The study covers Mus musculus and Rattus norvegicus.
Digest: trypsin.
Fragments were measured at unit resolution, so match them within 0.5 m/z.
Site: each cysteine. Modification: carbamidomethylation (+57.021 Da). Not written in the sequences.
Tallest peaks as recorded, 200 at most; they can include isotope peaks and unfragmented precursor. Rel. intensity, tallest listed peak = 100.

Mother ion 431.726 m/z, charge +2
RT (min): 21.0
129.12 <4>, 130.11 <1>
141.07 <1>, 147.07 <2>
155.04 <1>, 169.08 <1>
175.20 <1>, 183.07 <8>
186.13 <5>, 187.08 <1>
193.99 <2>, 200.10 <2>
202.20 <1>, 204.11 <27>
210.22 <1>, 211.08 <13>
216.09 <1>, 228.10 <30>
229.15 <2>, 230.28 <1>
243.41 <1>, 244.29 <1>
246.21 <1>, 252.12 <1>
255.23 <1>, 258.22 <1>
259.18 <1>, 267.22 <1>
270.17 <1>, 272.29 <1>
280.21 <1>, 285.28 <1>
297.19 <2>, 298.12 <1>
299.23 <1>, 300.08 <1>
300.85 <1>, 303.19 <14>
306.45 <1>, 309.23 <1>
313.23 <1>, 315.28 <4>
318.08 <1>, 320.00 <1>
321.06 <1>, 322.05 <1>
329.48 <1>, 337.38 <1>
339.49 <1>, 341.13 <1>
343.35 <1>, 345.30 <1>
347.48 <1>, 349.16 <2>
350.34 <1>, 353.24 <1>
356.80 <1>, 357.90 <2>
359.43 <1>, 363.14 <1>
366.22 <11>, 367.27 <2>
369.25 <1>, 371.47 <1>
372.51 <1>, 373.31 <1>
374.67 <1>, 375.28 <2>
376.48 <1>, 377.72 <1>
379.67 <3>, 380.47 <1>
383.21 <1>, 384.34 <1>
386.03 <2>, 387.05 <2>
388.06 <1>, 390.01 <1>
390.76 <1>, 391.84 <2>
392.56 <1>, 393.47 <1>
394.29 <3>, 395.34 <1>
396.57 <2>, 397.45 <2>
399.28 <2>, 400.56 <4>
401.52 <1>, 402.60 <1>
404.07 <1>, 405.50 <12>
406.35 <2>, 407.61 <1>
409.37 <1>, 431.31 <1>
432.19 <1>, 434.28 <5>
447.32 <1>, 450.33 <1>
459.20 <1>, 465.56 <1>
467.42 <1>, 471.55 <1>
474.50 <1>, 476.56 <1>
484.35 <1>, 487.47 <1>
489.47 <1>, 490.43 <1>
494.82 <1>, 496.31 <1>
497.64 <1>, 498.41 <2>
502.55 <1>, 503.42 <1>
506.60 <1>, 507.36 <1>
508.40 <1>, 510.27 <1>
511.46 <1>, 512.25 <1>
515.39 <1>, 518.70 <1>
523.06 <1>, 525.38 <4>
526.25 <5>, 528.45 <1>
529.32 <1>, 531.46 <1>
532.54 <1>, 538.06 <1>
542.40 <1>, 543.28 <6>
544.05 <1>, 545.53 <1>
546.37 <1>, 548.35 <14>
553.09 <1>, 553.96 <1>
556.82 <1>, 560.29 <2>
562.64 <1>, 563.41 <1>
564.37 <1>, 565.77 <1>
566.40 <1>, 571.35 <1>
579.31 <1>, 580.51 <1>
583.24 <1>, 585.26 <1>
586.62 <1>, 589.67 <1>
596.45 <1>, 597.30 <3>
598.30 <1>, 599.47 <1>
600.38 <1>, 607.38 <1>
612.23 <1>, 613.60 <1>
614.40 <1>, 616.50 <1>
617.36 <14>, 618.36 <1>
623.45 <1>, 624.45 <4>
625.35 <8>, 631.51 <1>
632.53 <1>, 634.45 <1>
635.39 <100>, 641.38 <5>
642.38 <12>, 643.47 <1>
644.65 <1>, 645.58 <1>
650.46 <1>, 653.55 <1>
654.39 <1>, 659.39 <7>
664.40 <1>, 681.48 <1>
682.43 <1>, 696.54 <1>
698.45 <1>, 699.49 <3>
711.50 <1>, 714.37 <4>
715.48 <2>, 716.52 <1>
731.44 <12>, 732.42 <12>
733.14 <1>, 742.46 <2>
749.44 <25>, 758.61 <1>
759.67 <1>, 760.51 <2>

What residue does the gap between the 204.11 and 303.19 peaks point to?
Gap: 99.08 | Match: valine (V) | Residue mass: 99.07

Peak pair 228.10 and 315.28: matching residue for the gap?
Between the peaks lies a gap of 87.18, matching serine (S), for which the residue mass is 87.03.

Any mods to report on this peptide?
None.

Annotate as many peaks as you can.
635.39 = y6, 228.10 = b2, 204.11 = y2, 749.44 = y7, 303.19 = y3, 617.36 = y6-H2O, 548.35 = y5, 211.08 = b2-NH3, 731.44 = y7-H2O, 642.38 = b6-NH3, 366.22 = y7-H2O 2+, 659.39 = b6, 543.28 = b5-NH3, 186.13 = y2-H2O, 641.38 = b6-H2O, 434.28 = y4, 315.28 = b3, 129.12 = y1-H2O, 297.19 = b3-H2O, 200.10 = a2, 618.36 = y6-H2O M+1, 643.47 = b6-NH3 M+1

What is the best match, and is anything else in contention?
LNSNMVGK (prob. 0.99)

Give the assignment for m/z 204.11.
For m/z 204.11, the assignment is y2: the last 2 residues (GK), charge 1+.